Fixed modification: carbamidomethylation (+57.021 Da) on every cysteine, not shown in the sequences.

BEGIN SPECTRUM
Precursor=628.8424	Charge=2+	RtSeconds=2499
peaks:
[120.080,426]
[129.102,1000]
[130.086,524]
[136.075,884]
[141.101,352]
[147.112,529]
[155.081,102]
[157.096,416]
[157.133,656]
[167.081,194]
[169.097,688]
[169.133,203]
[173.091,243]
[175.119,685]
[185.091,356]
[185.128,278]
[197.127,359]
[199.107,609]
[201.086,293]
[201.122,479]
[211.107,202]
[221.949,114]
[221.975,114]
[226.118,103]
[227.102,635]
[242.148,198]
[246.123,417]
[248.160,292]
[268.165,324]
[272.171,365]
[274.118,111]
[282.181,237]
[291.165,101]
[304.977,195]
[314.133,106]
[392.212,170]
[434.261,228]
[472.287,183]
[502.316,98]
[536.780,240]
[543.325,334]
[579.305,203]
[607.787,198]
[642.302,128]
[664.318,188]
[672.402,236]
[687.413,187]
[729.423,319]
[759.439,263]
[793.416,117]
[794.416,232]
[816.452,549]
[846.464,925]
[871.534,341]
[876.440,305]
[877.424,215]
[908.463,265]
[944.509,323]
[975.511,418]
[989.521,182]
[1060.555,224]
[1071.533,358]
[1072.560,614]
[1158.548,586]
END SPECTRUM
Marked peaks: 175.119 y1, 272.171 y2, 672.402 y6, 759.439 y7, 846.464 y8, 975.511 y9, 1072.560 y10, 536.780 y10++, 185.128 b2, 282.181 b3, 157.133 a2, 314.133 internal PES
Candidates:
* AIPESSSTLVPR: secure, 99%
Mods: none
Chemical formula: C54H93N15O19
Calculated monoisotopic mass: 1255.6772 Da
Backbone bonds with an ion: 7 of 11
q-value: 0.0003
Organism: Mus musculus

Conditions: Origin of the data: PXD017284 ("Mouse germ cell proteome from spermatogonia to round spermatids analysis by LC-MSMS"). Sample source (organism): Mus musculus. The digestion used trypsin. Mass spectrometer: Q Exactive HF. Fragmentation method: HCD.